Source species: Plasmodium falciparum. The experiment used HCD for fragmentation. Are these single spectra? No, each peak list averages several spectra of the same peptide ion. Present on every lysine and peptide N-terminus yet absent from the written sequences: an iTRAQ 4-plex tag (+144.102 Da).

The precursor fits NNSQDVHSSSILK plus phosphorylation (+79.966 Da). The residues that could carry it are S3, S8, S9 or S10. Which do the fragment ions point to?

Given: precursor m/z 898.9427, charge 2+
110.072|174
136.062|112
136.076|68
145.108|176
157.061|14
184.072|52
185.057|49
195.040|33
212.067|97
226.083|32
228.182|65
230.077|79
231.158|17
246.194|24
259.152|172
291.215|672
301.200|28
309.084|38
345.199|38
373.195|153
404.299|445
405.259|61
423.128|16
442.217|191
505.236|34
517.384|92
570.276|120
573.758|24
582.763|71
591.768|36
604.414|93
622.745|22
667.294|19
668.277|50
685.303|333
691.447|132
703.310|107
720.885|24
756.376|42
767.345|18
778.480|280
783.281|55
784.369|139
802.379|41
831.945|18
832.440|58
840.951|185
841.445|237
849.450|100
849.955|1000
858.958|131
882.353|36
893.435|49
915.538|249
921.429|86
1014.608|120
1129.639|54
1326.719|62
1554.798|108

S3 is the modified position, so the peptide reads NNS(ph)QDVHSSSILK. Placement on S3 fits y6 at 778.480, y7 at 915.538 and y8 at 1014.608; placement on S8 does not. y5 at 691.447, y6 at 778.480 and y7 at 915.538: consistent with S3, not with S9. Take y5 at 691.447, y6 at 778.480 and y7 at 915.538: this evidence fits S3 and not S10.

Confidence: 0.99
Labelled peaks: 849.955 = prec-H3PO4(2+) | 291.215 = y1 | 404.299 = y2 | 685.303 = b5-H3PO4 | 778.480 = y6 | 915.538 = y7 | 442.217 = b3-H3PO4 | 145.108 = intact tag | 110.072 = H immonium | 259.152 = b1 | 373.195 = b2 | 784.369 = b6-H3PO4 | 691.447 = y5 | 1014.608 = y8 | 570.276 = b4-H3PO4 | 604.414 = y4 | 517.384 = y3 | 921.429 = b7-H3PO4 | 1326.719 = y11-H3PO4 | 783.281 = b5 | 1129.639 = y9 | 345.199 = a2 | 591.768 = b10-H3PO4(2+) | 882.353 = b6 | 720.885 = y12-H3PO4(2+) | 231.158 = a1